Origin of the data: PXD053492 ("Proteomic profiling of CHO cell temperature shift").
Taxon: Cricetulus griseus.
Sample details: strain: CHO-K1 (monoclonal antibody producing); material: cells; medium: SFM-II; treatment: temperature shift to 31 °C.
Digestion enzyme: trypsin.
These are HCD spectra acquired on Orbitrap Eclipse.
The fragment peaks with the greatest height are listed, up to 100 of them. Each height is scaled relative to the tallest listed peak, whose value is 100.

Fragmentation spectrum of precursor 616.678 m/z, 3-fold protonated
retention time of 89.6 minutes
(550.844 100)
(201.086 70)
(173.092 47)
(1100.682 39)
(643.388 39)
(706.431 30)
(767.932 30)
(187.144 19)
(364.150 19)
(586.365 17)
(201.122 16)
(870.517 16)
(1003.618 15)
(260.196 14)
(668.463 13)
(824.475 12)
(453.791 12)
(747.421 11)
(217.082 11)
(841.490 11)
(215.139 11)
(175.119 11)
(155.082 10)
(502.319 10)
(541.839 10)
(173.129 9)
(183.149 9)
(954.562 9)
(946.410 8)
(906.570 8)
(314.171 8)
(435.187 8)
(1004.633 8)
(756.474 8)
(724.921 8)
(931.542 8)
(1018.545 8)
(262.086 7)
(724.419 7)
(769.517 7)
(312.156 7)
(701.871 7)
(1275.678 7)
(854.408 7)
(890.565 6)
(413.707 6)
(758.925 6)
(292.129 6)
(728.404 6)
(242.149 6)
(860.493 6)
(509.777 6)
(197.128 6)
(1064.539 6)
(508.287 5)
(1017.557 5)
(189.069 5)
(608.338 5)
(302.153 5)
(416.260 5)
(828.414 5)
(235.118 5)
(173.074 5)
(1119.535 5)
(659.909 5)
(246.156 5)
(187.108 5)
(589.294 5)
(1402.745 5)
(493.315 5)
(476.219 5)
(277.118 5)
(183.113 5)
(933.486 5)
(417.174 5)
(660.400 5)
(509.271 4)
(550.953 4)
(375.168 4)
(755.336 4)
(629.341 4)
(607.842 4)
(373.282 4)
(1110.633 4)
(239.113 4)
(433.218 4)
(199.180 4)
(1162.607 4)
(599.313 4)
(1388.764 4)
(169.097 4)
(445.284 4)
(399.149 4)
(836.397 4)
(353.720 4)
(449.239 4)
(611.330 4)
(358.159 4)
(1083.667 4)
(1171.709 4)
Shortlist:
1) AEISEFAPPHTPVVLIK, very strong, 99%
Theoretical neutral mass: 1847.0193 Da | Matched intensity: 57% | Backbone bonds with an ion: 11 of 16
Fragment annotation: AP internal (169.097) | a2 (173.092) | IS-CO internal (173.129) | IS-H2O internal (183.113) | y3²⁺ (187.144) | PV internal (197.128) | b2 (201.086) | IS internal (201.122) | SE internal (217.082) | PH internal (235.118) | HT internal (239.113) | y2 (260.196) | EF internal (277.118) | b3 (314.171) | SEF internal (364.150) | y3 (373.282) | PPHT internal (433.218) | SEFA internal (435.187) | y8-NH3²⁺ (445.284) | y8²⁺ (453.791) | y9-H2O²⁺ (493.315) | y9²⁺ (502.319) | y10-H2O²⁺ (541.839) | y10²⁺ (550.844) | y11²⁺ (586.365) | PPHTPV internal (629.341) | y6 (668.463) | y13²⁺ (724.419) | y13²⁺ isotope (724.921) | y14-H2O²⁺ (758.925) | y14²⁺ (767.932) | y7 (769.517) | y15²⁺ (824.475) | y8 (906.570) | y9 (1003.618) | y10-NH3 (1083.667) | y10 (1100.682) | y11 (1171.709)